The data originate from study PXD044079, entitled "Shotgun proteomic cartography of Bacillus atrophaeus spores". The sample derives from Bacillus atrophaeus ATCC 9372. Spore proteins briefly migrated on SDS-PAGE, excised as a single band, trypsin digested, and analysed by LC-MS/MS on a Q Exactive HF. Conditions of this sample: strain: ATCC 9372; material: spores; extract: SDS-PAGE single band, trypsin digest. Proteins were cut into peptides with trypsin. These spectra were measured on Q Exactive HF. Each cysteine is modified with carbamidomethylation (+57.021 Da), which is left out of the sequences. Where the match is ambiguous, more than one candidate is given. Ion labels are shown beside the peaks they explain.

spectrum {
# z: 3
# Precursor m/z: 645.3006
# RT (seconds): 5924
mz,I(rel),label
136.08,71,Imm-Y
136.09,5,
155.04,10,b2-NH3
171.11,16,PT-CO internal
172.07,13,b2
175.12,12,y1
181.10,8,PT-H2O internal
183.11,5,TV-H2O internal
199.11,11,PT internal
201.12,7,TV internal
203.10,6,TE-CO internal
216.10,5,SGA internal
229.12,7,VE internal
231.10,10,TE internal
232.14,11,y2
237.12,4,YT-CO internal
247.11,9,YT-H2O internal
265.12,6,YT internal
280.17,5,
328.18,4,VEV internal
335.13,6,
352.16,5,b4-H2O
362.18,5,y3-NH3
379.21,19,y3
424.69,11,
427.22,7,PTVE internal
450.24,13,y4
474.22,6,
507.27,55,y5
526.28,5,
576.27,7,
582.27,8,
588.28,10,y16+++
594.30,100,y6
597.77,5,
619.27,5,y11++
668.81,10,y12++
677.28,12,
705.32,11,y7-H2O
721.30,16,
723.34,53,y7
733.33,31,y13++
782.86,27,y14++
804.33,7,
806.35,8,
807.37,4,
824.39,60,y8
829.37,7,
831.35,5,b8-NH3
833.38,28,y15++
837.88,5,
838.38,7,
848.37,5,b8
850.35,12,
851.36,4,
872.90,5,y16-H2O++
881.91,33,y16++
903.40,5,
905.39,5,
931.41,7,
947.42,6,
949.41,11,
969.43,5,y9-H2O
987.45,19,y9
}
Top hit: GNPTVEVEVYTESGAFGR + a sodium ion in place of a proton (+21.982 Da) (site open) (fairly confident, 90%)
From protein: Enolase (eno, A0ABN3ZFQ3)
Position in protein: 17-34
Taxon: Bacillus atrophaeus